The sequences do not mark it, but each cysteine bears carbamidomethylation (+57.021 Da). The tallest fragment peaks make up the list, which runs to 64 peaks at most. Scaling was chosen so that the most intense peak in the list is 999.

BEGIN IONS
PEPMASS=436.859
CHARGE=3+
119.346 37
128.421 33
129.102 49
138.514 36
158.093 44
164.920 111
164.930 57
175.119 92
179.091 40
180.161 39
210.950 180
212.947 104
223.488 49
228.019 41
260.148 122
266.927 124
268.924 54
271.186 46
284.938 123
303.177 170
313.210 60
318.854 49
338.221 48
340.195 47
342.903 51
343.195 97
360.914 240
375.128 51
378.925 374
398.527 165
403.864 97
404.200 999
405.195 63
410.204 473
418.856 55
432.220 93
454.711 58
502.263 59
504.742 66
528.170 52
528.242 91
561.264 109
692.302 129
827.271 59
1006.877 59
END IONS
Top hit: RRS[+79.9663]HMEEQR
Confidence: 99%
Fragment annotation:
175.119 y1+
303.177 y2+
432.220 y3+
561.264 y4+
692.302 y5+
313.210 b2+
158.093 y1-NH3+
260.148 b4-H3PO4++
454.711 b7-H3PO4++
404.200 parent-H3PO4+++

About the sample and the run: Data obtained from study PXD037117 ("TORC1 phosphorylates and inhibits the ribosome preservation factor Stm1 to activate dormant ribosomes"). The study covers Saccharomyces cerevisiae and Homo sapiens. Instrument of acquisition: Orbitrap Fusion Lumos.